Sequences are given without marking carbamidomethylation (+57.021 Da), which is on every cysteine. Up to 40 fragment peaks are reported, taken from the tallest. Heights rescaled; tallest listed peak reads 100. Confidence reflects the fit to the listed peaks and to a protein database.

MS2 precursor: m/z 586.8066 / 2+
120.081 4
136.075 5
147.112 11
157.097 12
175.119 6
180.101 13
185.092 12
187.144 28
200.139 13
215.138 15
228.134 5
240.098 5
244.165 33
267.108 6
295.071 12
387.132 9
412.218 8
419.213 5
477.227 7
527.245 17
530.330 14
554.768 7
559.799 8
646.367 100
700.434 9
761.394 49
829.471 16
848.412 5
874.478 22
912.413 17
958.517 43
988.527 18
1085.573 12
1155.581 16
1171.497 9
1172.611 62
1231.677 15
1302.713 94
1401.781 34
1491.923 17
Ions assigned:
m/z 175.12: y1
m/z 646.37: y5
m/z 761.39: y6
m/z 874.48: y7
m/z 988.53: y8
m/z 1085.57: y9
m/z 185.09: b2
m/z 412.22: b4
m/z 527.25: b5
m/z 157.10: a2
m/z 1172.61: prec
m/z 120.08: immonium F
ID: SPNLDPNFLR
Conf.: 99%
Could also be: nothing close
Mods: none
Explained intensity: 41%
Source protein: Lymphocyte activation gene 3 protein (Lag3, Q61790)
Protein positions: 48-57
Species: Mus musculus
Observed mass: 1171.599 Da

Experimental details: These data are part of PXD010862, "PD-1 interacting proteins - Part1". Species sampled: Mus musculus. Sample conditions: material: CD4+ effector T cells; extract: Strep-Tactin affinity purification of PD-1 complexes. The protein sample was treated with trypsin for digestion. The peptides were measured on Orbitrap Fusion Lumos. The peak lists were processed by MaxQuant, which moves fragments of known charge to their 1+ m/z.